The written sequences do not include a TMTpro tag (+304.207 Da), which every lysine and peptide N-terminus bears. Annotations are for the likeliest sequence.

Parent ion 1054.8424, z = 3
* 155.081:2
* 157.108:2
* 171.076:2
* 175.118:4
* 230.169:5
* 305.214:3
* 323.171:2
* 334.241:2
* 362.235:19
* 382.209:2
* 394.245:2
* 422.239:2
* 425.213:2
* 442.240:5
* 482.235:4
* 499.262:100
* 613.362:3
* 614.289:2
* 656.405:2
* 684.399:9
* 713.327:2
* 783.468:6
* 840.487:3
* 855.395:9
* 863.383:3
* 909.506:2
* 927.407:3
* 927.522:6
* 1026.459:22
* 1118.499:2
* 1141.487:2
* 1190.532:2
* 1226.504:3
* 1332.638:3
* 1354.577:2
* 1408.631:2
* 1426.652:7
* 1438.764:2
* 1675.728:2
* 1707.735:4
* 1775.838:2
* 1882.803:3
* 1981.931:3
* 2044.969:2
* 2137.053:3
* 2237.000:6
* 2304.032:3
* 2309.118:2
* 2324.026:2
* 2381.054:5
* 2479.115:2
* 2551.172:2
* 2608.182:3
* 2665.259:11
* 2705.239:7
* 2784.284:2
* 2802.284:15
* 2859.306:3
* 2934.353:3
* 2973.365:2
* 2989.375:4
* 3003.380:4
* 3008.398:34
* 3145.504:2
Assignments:
y1 +R: 175.118
y4 +PP[+15.9949]G: 442.240
y5 +G: 499.262
y6 +D: 614.289
y9 +PGS: 855.395
y11 +GN: 1026.459
y12 +D: 1141.487
y15(2+) +AGR: 713.327
y24(2+): 1118.499
y26(2+) +GS: 1190.532
y27 +V: 2479.115
b1 +G: 362.235
b4 +PPG: 613.362
b5 +A: 684.399
b6 +V: 783.468
b7 +G: 840.487
b8 +S: 927.522
b14: 1438.764
b21: 2137.053
b27(2+): 1332.638
y1-H2O: 157.108
y4-NH3: 425.213
y5-NH3: 482.235
y15-NH3: 1408.631
y18-NH3: 1707.735
b8-H2O: 909.506
a1: 334.241
a5: 656.405
PG internal: 155.081
P[+15.9949]G internal: 171.076
PPGA internal: 323.171
PGAVG internal: 382.209
PPGAV internal: 422.239
cleaved tag: 305.214
Ranked matches:
  GPPGAVGSP[+15.9949]GVNGAP[+15.9949]GEAGRDGNPGSDGPP[+15.9949]GR, unlikely, 35%
  something unlisted, likely, 65%
Neutral mass: 3161.505 Da

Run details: The material is from Mus musculus. Experimental condition: strain: C57BL/6J; genotype: wild type; mixed in run: ages 6, 15, 24 and 30 months. Protease for the digest: trypsin. Note that the instrument was Orbitrap Fusion Lumos.